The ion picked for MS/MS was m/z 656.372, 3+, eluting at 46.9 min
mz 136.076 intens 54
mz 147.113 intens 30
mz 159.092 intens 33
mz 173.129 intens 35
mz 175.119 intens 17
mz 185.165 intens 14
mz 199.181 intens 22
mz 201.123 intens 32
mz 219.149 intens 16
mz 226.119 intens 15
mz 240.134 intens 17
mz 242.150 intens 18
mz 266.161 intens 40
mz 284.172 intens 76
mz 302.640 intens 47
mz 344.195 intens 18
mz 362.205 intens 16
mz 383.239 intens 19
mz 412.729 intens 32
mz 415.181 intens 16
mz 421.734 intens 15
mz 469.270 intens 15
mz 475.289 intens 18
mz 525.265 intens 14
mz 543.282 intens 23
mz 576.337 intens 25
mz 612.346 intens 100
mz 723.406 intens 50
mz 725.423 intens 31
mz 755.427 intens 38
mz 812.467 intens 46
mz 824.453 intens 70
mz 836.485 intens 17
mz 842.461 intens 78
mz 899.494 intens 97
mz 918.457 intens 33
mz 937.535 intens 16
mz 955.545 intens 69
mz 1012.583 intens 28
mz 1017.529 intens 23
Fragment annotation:
y1	147.11
internal SI-CO	173.13
internal SI	201.12
internal LGA	242.15
y2-H2O	266.16
y2	284.17
y3	383.24
b8-H2O++	412.73
internal LDAD	415.18
b8++	421.73
b9-H2O++	469.27
b5-H2O	525.27
b5	543.28
y6	612.35
y7	725.42
b7	755.43
y8	812.47
b8-H2O	824.45
b8	842.46
y9	899.49
b9-H2O	937.54
b9	955.55
y10	1012.58
Best match: KLDADLVSILSSLGATVHK (90%)
Modified residues: none; Formula: C87H151N23O28; Monoisotopic mass: 1966.1099 Da; Matched intensity: 68%; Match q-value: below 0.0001; Protein's organism: Echinococcus multilocularis; Neutral mass: 1966.094 Da; Stretches of unproven order: K1-D5, L6-V7, G14-T16
Another precursor seems to contribute: FVEKGDLEVLLFTLQSK (3+), giving y3 362.21, y4 475.29, y5 576.34, y6 723.41, y7 836.49, b8 918.46, b9 1017.53

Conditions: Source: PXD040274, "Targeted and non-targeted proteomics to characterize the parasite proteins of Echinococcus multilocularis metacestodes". Organism of origin: Echinococcus multilocularis. Experimental condition: material: metacestode vesicle tissue; method: nanoLC C18, Q Exactive, data-dependent label-free. Enzyme used for proteolysis: trypsin. The spectra were recorded with HCD fragmentation.